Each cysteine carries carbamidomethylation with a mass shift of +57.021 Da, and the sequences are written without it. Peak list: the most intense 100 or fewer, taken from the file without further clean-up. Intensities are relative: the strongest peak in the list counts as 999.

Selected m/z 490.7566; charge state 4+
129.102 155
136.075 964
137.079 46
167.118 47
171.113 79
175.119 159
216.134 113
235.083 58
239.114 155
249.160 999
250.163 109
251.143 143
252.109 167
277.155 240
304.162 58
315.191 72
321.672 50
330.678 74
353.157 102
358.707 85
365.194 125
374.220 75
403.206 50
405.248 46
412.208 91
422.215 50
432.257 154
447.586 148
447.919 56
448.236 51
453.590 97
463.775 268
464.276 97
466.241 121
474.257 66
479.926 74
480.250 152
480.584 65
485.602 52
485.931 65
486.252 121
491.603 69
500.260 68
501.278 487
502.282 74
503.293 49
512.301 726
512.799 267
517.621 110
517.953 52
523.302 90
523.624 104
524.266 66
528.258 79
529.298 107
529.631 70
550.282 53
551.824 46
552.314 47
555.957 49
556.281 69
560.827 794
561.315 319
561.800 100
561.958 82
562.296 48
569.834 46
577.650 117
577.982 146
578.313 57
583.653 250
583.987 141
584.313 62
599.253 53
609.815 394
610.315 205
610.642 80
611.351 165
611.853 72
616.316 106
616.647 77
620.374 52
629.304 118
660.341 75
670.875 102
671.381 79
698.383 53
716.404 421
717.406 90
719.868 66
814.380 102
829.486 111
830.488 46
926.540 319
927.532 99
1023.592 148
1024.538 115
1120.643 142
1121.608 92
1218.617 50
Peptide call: LYINHTPPPLSKS(ph)KER (prob. 99%)
Precursor error: -0.3 ppm | Cleavages seen: 12 of 15 | Species: Homo sapiens | Measured neutral mass: 1958.997 Da | Stretches of unproven order: P9-L10, S11-K12
Annotated peaks: a2+ at 249.160, imm Y at 136.075, y10-H3PO4++ at 560.827, y9-H3PO4++ at 512.301, y4-H3PO4+ at 501.278, y6-H3PO4+ at 716.404, y10++ at 609.815, y8-H3PO4+ at 926.540, y8-H3PO4++ at 463.775, y9-H3PO4++ iso1 at 512.799, b2+ at 277.155, y10++ iso1 at 610.315, internal-NH at 252.109, y11-H3PO4++ at 611.351, y1+ at 175.119, internal-HT at 239.114, y3+ at 432.257, y9-H3PO4+ at 1023.592, y4-H3PO4++ at 251.143, y10-H3PO4+ at 1120.643, internal-INH at 365.194, y12+++ at 486.252, internal-INHT at 466.241, y8+ at 1024.538, internal-SK at 216.134, y7-H3PO4+ at 829.486, a2+ iso1 at 250.163, y15+++ at 616.316, internal-NHT at 353.157, y6+ at 814.380, y8-H3PO4+ iso1 at 927.532, y8-H3PO4++ iso1 at 464.276, y6-H3PO4+ iso1 at 717.406, y6-H3PO4++ at 358.707, y14+++ at 561.958, internal-YINH at 528.258, y15+++ iso1 at 616.647, y11++ at 660.341, y4-H3PO4+ iso1 at 502.282, y11-H3PO4++ iso1 at 611.853, y5-H3PO4++ at 315.191, y12-H2O++ at 719.868, y13+++ at 524.266, y2+ at 304.162, y4+ at 599.253, internal-PPPLSK at 620.374, y10+ at 1218.617, y4-H3PO4+ iso2 at 503.293, y14+++ iso1 at 562.296, internal-PPPL at 405.248, imm Y iso1 at 137.079, y7-H3PO4+ iso1 at 830.488

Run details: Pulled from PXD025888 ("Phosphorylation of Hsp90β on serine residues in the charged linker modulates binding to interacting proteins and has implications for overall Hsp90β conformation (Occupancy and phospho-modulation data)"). The sample derives from Homo sapiens. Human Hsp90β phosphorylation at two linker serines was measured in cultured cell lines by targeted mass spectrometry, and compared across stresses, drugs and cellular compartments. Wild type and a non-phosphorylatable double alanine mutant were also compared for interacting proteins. Mass spectrometer: Orbitrap Fusion.